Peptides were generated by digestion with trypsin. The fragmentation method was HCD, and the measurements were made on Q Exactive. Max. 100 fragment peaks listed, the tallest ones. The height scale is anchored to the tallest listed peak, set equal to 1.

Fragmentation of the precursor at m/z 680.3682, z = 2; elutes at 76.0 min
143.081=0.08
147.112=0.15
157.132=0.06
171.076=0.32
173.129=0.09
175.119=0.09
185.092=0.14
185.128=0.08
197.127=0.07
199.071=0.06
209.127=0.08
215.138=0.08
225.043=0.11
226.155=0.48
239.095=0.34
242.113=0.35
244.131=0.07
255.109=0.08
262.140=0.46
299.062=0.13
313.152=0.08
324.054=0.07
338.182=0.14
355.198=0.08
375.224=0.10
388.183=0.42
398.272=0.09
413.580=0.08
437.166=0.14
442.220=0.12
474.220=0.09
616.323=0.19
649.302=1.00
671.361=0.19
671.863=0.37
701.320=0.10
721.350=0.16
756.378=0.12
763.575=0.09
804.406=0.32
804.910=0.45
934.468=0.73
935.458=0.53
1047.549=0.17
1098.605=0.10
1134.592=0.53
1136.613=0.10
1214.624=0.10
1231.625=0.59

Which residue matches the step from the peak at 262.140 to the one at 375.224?
A gap of 113.084 fits leucine or isoleucine (L/I), residue mass 113.084.

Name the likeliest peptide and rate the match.
1. KPSIGGVMSQLDK (99%)

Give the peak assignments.
y1 (147.112) | PS internal (185.092) | b2-NH3 (209.127) | b2 (226.155) | y2-H2O (244.131) | y2 (262.140) | PSIG internal (355.198) | y3 (375.224) | y12++ (616.323) | precursor-H2O++ (671.361) | precursor-NH3++ (671.863) | y6 (721.350) | y9 (934.468) | y10 (1047.549) | b11 (1098.605) | y11 (1134.592) | y12-NH3 (1214.624) | y12 (1231.625)